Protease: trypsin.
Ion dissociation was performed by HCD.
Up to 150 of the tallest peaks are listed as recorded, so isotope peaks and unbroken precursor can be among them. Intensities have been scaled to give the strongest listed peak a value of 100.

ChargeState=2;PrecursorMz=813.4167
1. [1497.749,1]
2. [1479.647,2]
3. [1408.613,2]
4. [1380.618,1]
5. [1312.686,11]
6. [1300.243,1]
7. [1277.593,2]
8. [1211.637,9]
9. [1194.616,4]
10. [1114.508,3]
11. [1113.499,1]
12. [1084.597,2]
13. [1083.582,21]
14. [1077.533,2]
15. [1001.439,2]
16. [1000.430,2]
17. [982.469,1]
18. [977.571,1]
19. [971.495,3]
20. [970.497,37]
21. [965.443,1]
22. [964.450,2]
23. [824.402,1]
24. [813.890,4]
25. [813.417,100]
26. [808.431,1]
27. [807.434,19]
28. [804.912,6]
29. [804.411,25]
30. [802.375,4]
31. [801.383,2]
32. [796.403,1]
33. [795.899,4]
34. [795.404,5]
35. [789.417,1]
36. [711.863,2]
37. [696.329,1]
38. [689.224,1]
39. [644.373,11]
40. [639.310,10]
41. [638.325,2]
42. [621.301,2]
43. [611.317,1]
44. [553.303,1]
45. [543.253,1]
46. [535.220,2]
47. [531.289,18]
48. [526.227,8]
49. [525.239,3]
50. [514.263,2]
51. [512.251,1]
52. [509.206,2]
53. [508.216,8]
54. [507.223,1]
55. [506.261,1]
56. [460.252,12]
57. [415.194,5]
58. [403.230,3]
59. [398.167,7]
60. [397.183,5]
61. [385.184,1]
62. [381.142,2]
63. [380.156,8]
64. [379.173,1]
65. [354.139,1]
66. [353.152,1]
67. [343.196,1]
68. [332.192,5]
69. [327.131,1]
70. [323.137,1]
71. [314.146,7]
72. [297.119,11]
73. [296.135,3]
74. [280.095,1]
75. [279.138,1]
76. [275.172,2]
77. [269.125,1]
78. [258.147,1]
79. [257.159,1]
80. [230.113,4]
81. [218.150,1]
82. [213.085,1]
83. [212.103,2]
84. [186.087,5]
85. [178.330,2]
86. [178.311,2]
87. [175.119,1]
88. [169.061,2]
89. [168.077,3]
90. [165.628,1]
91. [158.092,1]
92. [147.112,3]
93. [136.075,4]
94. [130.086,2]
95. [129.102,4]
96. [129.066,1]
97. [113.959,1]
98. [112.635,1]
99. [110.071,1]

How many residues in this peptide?
Residue count: 15.

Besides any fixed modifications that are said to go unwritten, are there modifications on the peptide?
No reportable modification.

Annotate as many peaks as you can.
| m/z | ion |
|---|---|
| 147.112 | y1 |
| 275.172 | y2 |
| 332.192 | y3 |
| 403.230 | y4 |
| 460.252 | y5 |
| 531.289 | y6 |
| 644.373 | y7 |
| 807.434 | y8 |
| 970.497 | y9 |
| 1083.582 | y10 |
| 1211.637 | y11 |
| 1312.686 | y12 |
| 186.087 | b2 |
| 314.146 | b3 |
| 415.194 | b4 |
| 543.253 | b5 |
| 982.469 | b8 |
| 129.102 | y1-H2O |
| 130.086 | y1-NH3 |
| 257.159 | y2-H2O |
| 258.147 | y2-NH3 |
| 514.263 | y6-NH3 |
| 1194.616 | y11-NH3 |
| 711.863 | y13-H2O^2 |
| 168.077 | b2-H2O |
| 169.061 | b2-NH3 |
| 296.135 | b3-H2O |
| 297.119 | b3-NH3 |
| 397.183 | b4-H2O |
| 398.167 | b4-NH3 |
| 525.239 | b5-H2O |
| 526.227 | b5-NH3 |
| 638.325 | b6-H2O |
| 639.310 | b6-NH3 |
| 801.383 | b7-H2O |
| 802.375 | b7-NH3 |
| 964.450 | b8-H2O |
| 1077.533 | b9-H2O |
| 158.092 | a2 |
| 804.411 | prec-H2O^2 |
| 813.417 | prec^2 |
| 129.066 | internal AG |
| 212.103 | internal QT-H2O |
| 230.113 | internal QT |
| 327.131 | internal YY |
| 343.196 | internal TQI |
| 506.261 | internal TQIY |
| 553.303 | internal IYYI |
| 136.075 | immonium Y |
| 804.912 | prec-H2O^2 iso1 |
| 808.431 | y8 iso1 |
| 971.495 | y9 iso1 |

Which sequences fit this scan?
QGQTQIYYIAGAGQK
Estimated probability: 0.99
Close rivals: none

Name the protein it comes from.
Heat shock protein Hsp90 (Rt10032_c01g0010, A0A511K6N0, Rhodotorula toruloides), residues 884 to 898; it is shared, with other genes numbering 3.

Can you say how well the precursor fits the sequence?
The theoretical m/z is 813.4177, which gives an error of -1.3 ppm.

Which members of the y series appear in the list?
y1, y2, y3, y4, y5, y6, y7, y8, y9, y10, y11 and y12.